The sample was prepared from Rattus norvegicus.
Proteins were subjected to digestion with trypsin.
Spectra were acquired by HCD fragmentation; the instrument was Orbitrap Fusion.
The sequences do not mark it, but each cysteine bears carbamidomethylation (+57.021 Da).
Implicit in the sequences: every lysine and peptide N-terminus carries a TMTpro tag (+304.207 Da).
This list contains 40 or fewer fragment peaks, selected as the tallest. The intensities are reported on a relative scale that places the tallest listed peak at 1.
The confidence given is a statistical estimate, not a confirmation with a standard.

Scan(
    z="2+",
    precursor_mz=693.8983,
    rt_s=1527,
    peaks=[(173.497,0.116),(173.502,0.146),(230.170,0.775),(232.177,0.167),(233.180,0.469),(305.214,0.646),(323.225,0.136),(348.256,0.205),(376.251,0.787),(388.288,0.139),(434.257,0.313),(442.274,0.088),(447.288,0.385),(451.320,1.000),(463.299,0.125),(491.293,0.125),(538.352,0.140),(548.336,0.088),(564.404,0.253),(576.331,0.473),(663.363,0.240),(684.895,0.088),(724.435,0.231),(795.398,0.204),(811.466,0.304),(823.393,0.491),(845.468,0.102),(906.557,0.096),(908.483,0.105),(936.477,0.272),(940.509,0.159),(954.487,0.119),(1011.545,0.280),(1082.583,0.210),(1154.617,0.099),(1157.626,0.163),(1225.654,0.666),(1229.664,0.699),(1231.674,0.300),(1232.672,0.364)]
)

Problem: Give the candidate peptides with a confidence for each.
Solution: AAESCIK [high]

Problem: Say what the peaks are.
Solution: 451.320 y1; 376.251 b1; 305.214 intact tag; 823.393 b5; 576.331 b3; 447.288 b2; 811.466 y4; 1011.545 y6; 936.477 b6; 564.404 y2; 663.363 b4; 724.435 y3; 348.256 a1; 795.398 a5; 940.509 y5; 908.483 a6; 684.895 parent-H2O 2+; 548.336 a3